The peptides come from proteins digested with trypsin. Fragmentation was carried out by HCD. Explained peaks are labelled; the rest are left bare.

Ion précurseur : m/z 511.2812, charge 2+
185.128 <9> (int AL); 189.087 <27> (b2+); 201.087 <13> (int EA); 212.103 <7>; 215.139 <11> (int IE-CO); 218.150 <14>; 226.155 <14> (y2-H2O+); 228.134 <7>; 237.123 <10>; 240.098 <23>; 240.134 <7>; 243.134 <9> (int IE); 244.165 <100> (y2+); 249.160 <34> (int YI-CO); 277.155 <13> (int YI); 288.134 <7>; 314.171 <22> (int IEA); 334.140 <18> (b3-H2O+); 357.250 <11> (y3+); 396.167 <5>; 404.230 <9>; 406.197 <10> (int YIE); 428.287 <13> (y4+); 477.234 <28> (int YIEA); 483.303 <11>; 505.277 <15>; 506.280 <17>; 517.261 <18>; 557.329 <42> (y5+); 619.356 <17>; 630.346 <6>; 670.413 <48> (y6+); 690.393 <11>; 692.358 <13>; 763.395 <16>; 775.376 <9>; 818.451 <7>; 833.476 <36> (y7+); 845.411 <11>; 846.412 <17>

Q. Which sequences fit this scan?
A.
1. STYIEALPK (almost certain)

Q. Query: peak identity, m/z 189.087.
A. Ion: b2+. m/z: 189.087. Corresponds to the first 2 residues (ST), charge 1+.

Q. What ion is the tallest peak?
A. m/z 244.165 is labelled y2+, which refers to the last 2 residues (PK), charge 1+.

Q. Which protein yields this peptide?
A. DNA polymerase I (polA, Q8KBW5), residues 657 to 665.

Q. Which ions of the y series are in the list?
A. y2, y3, y4, y5, y6 and y7.